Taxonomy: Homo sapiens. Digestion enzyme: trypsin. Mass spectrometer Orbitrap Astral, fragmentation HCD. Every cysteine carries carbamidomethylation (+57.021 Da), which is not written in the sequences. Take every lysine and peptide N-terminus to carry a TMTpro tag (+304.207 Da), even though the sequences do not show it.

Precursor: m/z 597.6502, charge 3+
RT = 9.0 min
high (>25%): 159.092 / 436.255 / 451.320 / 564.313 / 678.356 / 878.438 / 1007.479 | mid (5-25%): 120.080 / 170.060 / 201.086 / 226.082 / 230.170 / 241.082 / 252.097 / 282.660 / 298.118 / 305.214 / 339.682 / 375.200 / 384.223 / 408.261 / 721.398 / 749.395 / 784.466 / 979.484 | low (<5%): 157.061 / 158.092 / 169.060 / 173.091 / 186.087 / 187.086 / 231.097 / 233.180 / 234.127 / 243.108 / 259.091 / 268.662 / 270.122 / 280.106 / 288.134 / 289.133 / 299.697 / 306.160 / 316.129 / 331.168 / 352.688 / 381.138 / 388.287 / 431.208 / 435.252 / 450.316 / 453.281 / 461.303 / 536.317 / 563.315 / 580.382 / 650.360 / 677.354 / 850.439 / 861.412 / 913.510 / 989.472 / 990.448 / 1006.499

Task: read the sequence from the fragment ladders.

Precursor m/z 597.6502, charge 3+, neutral mass 1789.929 Da.

Stepping through the y ions from the C-terminus, beginning from water plus a proton (19.018):
y1 451.320: +432.302 = K(+304.21)
y3 784.466: +333.146 = a gap (could be F + W, in either order)
y4 913.510: +129.044 = E
Last y ion to MH+: 877.43 = a gap that this step does not resolve

Take a proton (1.007) as the start and read the b series from the N-terminus:
b1 436.255: +435.248 = M with the terminal +304.21
b2 564.313: +128.058 = Q
b3 678.356: +114.043 = N
b4 749.395: +71.039 = A
b5 878.438: +129.043 = E
b6 1007.479: +129.041 = E
Final b -> MH+ less water: 765.45 = a gap that this step does not resolve

Together the steps give MQNAEE<gap 333.146>K, with each open stretch written as its mass.

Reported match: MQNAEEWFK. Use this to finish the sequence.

333.146 Da is WF, whose residues add up to 333.148.
Peptide mass: 1789.932 Da (calculated).

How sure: 99%
Peak identities:
immonium F: 120.080
int. NA-CO: 158.092
immonium W: 159.092
int. AE-CO: 173.091
int. NA: 186.087
int. AE: 201.086
int. EE-CO: 231.097
int. EE-H2O: 241.082
int. QN: 243.108
int. EE: 259.091
int. EW-CO: 288.134
int. EW-H2O: 298.118
y2²⁺: 299.697
whole tag: 305.214
int. EW: 316.129
y3-NH3²⁺: 384.223
a1: 408.261
b1: 436.255
y1: 451.320
a2: 536.317
b2: 564.313
y2-H2O: 580.382
a3: 650.360
b3: 678.356
a4: 721.398
b4: 749.395
y3: 784.466
a5: 850.439
b5-NH3: 861.412
b5: 878.438
y4: 913.510
a6: 979.484
b6-H2O: 989.472
b6-NH3: 990.448
b6: 1007.479